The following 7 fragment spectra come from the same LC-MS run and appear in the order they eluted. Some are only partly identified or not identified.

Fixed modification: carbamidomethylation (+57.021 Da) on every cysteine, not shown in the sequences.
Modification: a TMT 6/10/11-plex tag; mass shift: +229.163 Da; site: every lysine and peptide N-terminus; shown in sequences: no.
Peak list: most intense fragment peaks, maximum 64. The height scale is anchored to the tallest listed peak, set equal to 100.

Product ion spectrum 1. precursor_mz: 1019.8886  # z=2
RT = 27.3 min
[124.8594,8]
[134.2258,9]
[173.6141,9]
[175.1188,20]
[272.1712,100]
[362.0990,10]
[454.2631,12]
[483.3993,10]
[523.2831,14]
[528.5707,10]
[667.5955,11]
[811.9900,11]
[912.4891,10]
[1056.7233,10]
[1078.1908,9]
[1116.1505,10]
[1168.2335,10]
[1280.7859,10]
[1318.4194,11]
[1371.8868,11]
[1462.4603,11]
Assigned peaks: y1 at 175.1188; y2 at 272.1712; b2 at 454.2631; b3-H3PO4 at 523.2831
Candidates:
  HSS(+79.97)PHQS(+79.97)EDEEDPR: 0.90
Elemental formula: C73[13C]4H118N23[15N]O37P2; Calculated mass: 2037.7669 Da; Bonds covered: 3 of 13; Source protein: Glycogen [starch] synthase, muscle (GYS1, P13807); Residues: 651-664; Neutral mass: 2037.763 Da; Order not shown by the fragments: H1-S2, S3-D12

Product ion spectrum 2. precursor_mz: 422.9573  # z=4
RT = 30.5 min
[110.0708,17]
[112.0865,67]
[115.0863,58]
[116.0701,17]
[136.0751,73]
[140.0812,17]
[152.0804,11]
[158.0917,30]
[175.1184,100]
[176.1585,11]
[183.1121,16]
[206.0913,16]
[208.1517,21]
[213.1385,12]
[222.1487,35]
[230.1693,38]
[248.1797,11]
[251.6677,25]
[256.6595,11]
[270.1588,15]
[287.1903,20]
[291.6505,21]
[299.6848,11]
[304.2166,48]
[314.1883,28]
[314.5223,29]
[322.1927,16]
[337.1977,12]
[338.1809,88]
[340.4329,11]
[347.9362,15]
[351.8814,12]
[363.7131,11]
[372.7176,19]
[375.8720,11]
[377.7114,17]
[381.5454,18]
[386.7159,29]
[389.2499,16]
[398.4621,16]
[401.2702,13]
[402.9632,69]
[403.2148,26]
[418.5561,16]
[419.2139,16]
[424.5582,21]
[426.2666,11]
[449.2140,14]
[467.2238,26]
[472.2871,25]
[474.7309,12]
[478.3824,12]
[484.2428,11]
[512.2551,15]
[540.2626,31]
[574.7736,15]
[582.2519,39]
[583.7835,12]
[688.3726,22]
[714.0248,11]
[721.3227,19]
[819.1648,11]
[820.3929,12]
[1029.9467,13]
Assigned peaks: y1 at 175.1184; y2 at 338.1809; y3 at 467.2238; y4 at 582.2519; y6 2+ at 419.2139; y9 2+ at 540.2626; b1 at 287.1903; b2 2+ at 222.1487; y1-NH3 at 158.0917; y3-H2O at 449.2140; y5-NH3 at 721.3227; y6-NH3 at 820.3929; y7-NH3 2+ at 474.7309; y10-H3PO4 2+ at 574.7736; b2-NH3 at 426.2666; b3-H3PO4 2+ at 256.6595; b6-H3PO4 2+ at 377.7114; parent-H3PO4 4+ at 398.4621; R-NH3 immonium at 112.0865; Y immonium at 136.0751; whole tag at 230.1693
Candidates:
  GRS(+79.97)GGQVRDEYR: 0.99
Elemental formula: C63[13C]4H111N23[15N]O25P; Calculated mass: 1687.7994 Da; Bonds covered: 8 of 11; Source protein: Nuclear cap-binding protein subunit 2 (NCBP2, P52298); Residues: 128-139; Neutral mass: 1687.800 Da; Order not shown by the fragments: G4-Q6, V7-R8

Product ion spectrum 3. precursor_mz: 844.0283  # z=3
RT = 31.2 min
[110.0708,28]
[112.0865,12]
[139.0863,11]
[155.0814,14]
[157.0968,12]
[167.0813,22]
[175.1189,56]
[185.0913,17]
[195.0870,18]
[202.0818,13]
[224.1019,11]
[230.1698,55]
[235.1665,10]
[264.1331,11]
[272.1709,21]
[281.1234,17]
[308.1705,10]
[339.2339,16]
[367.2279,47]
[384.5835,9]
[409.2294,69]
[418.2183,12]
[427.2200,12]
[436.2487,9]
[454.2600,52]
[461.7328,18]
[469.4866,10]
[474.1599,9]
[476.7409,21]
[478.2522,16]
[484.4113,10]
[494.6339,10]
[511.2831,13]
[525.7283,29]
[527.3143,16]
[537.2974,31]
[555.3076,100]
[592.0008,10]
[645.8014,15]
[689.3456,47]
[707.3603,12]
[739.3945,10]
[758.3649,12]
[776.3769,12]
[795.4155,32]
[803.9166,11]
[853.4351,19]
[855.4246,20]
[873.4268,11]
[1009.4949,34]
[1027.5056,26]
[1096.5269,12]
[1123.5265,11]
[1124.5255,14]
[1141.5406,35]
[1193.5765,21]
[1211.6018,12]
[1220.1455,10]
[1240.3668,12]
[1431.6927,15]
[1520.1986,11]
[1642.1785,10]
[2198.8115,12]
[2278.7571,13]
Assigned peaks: y1 at 175.1189; y3 at 409.2294; b1 at 367.2279; b2 at 454.2600; b3 at 555.3076; b5 at 739.3945; b6 at 853.4351; b6 2+ at 427.2200; y4-H3PO4 at 478.2522; y6-H3PO4 at 689.3456; y7-H3PO4 at 776.3769; y8-H3PO4 at 873.4268; y9-H2O 2+ at 525.7283; y10-H3PO4 at 1027.5056; b2-H2O at 436.2487; b3-H2O at 537.2974; b6-H2O 2+ at 418.2183; b7-H3PO4 2+ at 461.7328; b8-H3PO4 at 1009.4949; b9-H3PO4 at 1123.5265; a1 at 339.2339; a3 at 527.3143; internal GP at 155.0814; internal PS-CO at 157.0968; internal PS-H2O at 167.0813; internal PS at 185.0913; internal SN at 202.0818; H immonium at 110.0708; R-NH3 immonium at 112.0865; whole tag at 230.1698; b9-H3PO4 M+1 at 1124.5255
Candidates:
  HSTPSNS(+79.97)SNPSGPPSPNS(+79.97)PHR: 0.60
  HSTPSNSSNPS(+79.97)GPPSPNS(+79.97)PHR: 0.30
Localization is not certain.
Source protein: Serine/threonine-protein kinase MRCK beta (CDC42BPB, Q9Y5S2); Residues: 1676-1696; Neutral mass: 2529.063 Da

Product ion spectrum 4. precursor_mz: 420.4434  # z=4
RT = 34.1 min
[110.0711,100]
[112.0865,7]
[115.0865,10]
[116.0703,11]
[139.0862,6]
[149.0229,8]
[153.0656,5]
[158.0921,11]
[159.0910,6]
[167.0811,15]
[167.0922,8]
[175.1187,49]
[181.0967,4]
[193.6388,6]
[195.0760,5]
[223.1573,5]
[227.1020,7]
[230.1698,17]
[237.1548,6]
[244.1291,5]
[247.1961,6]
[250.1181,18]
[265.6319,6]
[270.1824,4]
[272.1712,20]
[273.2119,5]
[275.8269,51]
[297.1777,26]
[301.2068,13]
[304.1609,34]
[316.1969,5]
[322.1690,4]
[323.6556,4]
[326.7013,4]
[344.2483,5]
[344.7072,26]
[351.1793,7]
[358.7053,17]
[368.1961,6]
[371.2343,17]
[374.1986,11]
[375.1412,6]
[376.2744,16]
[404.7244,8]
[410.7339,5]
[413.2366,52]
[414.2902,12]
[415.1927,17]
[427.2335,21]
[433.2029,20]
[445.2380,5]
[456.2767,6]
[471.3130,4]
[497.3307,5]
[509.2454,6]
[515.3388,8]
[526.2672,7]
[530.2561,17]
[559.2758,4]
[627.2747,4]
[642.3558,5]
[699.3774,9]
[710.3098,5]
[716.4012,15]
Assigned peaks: y1 at 175.1187; y2 at 304.1609; y3 at 433.2029; y4 at 530.2561; y4 2+ at 265.6319; b1 2+ at 193.6388; b2 2+ at 237.1548; b4 at 716.4012; b4 2+ at 358.7053; b5 2+ at 427.2335; y1-NH3 at 158.0921; y3-H2O at 415.1927; b2-NH3 at 456.2767; b3-NH3 at 642.3558; b4-NH3 at 699.3774; b7-H3PO4 2+ at 526.2672; internal PE at 227.1020; H immonium at 110.0711; R-NH3 immonium at 112.0865; W immonium at 159.0910; whole tag at 230.1698
Candidates:
  RSWGHES(+79.97)PEER: 0.99
Elemental formula: C65[13C]4H105N21[15N]O25P; Calculated mass: 1677.7463 Da; Bonds covered: 8 of 10; Source protein: G patch domain-containing protein 8 (GPATCH8, Q9UKJ3); Residues: 1008-1018; Neutral mass: 1677.744 Da; Order not shown by the fragments: W3-G4, E6-S7

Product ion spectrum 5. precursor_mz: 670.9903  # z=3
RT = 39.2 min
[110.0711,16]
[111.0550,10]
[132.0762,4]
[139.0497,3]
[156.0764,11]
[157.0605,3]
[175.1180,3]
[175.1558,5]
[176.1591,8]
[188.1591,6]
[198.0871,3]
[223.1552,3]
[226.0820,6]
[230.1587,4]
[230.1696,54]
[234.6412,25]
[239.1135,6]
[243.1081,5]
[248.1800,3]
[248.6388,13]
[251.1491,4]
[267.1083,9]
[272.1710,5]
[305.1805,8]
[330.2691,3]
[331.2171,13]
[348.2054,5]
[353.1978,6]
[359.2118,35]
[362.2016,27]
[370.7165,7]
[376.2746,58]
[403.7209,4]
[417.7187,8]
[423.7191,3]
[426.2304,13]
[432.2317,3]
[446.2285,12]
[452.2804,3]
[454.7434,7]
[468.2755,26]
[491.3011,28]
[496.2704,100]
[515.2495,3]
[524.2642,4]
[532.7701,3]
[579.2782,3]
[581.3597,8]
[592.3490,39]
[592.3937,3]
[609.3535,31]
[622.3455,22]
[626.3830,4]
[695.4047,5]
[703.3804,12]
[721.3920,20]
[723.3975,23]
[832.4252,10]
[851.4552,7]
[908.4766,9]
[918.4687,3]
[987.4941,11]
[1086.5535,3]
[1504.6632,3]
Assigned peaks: y1 at 376.2746; y2 at 491.3011; y3 at 592.3490; y4 at 721.3920; b1 at 359.2118; b2 at 496.2704; b2 2+ at 248.6388; b3 at 609.3535; b3 2+ at 305.1805; b4 at 723.3975; b4 2+ at 362.2016; b5 at 851.4552; b5 2+ at 426.2304; b6 at 908.4766; b6 2+ at 454.7434; y4-H2O at 703.3804; y5-NH3 at 832.4252; y6-H3PO4 at 918.4687; b4-H2O 2+ at 353.1978; b5-NH3 2+ at 417.7187; b6-NH3 2+ at 446.2285; b8-H3PO4 2+ at 532.7701; a1 at 331.2171; a2 at 468.2755; a3 at 581.3597; a4 at 695.4047; internal HL-CO at 223.1552; internal NQ at 243.1081; internal HL at 251.1491; H immonium at 110.0711; whole tag at 230.1696
Candidates:
  EHLNQGSS(+79.97)QETDK: 0.60
  EHLNQGS(+79.97)SQETDK: 0.40
Localization is not certain.
Source protein: Secretogranin-2 (SCG2, P13521); Residues: 549-561; Neutral mass: 2009.949 Da

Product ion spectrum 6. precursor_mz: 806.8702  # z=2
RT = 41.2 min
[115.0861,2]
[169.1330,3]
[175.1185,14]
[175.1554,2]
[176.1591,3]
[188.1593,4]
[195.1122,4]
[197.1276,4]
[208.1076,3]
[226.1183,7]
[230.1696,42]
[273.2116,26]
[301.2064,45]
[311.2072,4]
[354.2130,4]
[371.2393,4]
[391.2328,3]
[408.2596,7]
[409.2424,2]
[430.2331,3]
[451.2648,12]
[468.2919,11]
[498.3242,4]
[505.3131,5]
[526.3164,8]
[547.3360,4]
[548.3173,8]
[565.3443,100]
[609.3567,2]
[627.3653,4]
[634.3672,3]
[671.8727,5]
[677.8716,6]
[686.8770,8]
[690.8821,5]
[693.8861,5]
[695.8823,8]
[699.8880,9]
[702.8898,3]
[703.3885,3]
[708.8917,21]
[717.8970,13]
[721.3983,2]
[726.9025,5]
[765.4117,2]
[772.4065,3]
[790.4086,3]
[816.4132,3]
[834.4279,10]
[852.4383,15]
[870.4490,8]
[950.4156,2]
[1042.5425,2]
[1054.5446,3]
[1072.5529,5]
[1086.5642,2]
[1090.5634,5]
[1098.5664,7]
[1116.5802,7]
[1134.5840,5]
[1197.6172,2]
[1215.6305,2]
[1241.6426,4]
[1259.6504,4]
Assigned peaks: y1 at 175.1185; y3 at 371.2393; y4 at 468.2919; y5 at 565.3443; b1 at 301.2064; b3 at 526.3164; b4 at 627.3653; y3-NH3 at 354.2130; y4-NH3 at 451.2648; y5-NH3 at 548.3173; y6-H3PO4 at 634.3672; y7-H3PO4 at 721.3983; b4-H2O at 609.3567; b7-H3PO4 at 950.4156; a1 at 273.2116; a3 at 498.3242; internal PV-CO at 169.1330; internal PP at 195.1122; internal PV at 197.1276; internal PQ at 226.1183; internal PPPV at 391.2328; whole tag at 230.1696
Candidates:
  APQTS(+79.97)SS(+79.97)PPPVR: 0.85
  APQTS(+79.97)S(+79.97)SPPPVR: 0.05
Localization is not certain.
Elemental formula: C60[13C]4H108N17[15N]O26P2; Calculated mass: 1611.7262 Da; Bonds covered: 7 of 11; Source protein: Serine/arginine repetitive matrix protein 1 (SRRM1, Q8IYB3); Residues: 690-701; Neutral mass: 1611.726 Da; Order not shown by the fragments: P2-Q3, S5-S7, P10-V11

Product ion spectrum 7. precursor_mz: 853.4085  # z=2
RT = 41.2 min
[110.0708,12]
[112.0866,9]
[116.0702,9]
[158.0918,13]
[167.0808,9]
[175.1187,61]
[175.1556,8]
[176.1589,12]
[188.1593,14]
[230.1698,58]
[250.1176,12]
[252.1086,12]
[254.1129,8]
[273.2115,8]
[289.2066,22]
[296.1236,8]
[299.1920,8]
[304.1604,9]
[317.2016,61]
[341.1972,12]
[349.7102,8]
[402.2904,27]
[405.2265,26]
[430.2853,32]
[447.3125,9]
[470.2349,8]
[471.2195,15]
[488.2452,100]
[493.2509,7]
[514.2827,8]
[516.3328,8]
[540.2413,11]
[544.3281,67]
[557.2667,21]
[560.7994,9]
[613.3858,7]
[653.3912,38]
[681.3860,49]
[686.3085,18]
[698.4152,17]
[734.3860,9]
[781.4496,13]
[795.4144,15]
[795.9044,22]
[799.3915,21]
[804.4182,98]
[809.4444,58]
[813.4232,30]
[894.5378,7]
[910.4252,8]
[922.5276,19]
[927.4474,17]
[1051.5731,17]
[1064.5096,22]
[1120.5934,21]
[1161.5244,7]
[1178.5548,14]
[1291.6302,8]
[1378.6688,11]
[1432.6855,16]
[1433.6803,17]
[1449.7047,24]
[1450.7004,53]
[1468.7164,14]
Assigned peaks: y1 at 175.1187; y2 at 304.1604; y4 at 488.2452; b1 at 317.2016; b2 at 430.2853; b3 at 544.3281; b4 at 681.3860; b5 at 809.4444; b6 at 922.5276; b7 at 1051.5731; y1-NH3 at 158.0918; y4-H2O at 470.2349; y4-NH3 at 471.2195; y5-H3PO4 at 557.2667; y6-H3PO4 at 686.3085; y7-H3PO4 at 799.3915; y8-H3PO4 at 927.4474; y9-H3PO4 at 1064.5096; y10-H3PO4 at 1178.5548; y11-H3PO4 at 1291.6302; b8-H3PO4 at 1120.5934; b8-H3PO4 2+ at 560.7994; a1 at 289.2066; a2 at 402.2904; a3 at 516.3328; a4 at 653.3912; a5 at 781.4496; a6 at 894.5378; parent-H3PO4 2+ at 804.4182; internal NH at 252.1086; internal INHQ at 493.2509; H immonium at 110.0708; R-NH3 immonium at 112.0866; whole tag at 230.1698
Candidates:
  SINHQIES(+79.97)PSER: 0.99
Elemental formula: C65[13C]4H114N20[15N]O27P; Calculated mass: 1704.8035 Da; Bonds covered: 10 of 11; Source protein: LIM and calponin homology domains-containing protein 1 (LIMCH1, Q9UPQ0); Residues: 966-977; Neutral mass: 1704.802 Da; Order not shown by the fragments: P9-S10

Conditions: The origin of the sample is Homo sapiens. Experimental condition: material: biliary tract cancer cells; strain: KKU-100; time: 30 min; extract: Fe(III)-IMAC phosphopeptide enrichment. Proteins were proteolysed with trypsin. Data were collected on Q Exactive.